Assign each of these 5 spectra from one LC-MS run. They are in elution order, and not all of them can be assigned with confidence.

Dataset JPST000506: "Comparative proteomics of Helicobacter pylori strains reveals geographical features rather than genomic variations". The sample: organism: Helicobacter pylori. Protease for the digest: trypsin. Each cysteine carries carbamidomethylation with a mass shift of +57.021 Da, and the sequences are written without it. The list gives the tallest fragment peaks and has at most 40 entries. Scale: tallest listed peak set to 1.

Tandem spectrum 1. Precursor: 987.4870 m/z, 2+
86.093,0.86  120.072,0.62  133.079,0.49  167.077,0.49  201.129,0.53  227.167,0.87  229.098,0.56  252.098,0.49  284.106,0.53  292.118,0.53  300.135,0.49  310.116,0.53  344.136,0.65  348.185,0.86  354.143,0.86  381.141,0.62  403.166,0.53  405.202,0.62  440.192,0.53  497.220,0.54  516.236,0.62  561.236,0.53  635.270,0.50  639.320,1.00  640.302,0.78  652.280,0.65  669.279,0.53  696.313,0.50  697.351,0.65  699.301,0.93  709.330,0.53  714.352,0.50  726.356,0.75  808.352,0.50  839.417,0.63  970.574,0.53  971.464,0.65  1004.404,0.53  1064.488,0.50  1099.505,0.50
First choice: unidentified

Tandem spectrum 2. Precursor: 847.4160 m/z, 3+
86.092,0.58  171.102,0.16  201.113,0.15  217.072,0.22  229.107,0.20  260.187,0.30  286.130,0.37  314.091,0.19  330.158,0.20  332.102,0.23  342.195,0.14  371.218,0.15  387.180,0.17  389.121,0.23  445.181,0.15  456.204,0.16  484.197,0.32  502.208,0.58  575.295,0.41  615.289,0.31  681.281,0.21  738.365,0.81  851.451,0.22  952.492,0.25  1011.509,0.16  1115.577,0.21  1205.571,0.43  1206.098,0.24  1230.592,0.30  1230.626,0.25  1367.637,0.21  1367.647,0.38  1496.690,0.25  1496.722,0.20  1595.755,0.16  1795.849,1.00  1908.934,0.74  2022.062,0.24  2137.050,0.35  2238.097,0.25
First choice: SRIVSSDGAYTNSITLNEGGSHFK (0.30); anything else (0.70)
Ions assigned:
575.295  y5
615.289  y6-17
1795.849  y17
1908.934  b18

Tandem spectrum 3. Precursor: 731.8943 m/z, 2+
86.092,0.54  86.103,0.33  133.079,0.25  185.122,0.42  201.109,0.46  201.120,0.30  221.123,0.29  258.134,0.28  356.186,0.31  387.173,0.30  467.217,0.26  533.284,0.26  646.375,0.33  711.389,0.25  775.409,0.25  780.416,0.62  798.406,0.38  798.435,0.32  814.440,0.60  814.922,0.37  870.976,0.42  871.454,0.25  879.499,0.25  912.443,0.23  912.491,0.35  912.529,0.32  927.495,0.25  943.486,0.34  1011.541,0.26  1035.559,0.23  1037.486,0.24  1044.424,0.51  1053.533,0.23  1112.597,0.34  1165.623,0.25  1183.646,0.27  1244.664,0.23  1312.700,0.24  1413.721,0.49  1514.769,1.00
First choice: unidentified

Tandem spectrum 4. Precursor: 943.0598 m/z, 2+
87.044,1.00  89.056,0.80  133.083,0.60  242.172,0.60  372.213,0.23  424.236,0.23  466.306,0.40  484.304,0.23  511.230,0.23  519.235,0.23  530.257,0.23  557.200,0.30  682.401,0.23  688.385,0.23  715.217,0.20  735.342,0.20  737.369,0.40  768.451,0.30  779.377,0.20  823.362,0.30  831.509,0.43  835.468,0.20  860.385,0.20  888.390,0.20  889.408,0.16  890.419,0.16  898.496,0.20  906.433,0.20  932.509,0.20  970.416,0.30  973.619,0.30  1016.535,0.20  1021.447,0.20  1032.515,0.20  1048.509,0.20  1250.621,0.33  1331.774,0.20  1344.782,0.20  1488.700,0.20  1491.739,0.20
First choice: unknown

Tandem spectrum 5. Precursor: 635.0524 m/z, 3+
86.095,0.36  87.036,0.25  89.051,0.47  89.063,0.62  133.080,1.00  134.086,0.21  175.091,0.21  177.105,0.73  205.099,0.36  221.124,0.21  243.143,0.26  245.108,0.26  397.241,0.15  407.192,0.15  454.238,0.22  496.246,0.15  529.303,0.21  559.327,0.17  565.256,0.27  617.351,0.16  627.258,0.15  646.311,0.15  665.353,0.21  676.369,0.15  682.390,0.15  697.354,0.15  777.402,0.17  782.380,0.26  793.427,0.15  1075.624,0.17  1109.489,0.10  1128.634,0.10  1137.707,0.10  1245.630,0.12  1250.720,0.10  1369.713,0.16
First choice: no reliable match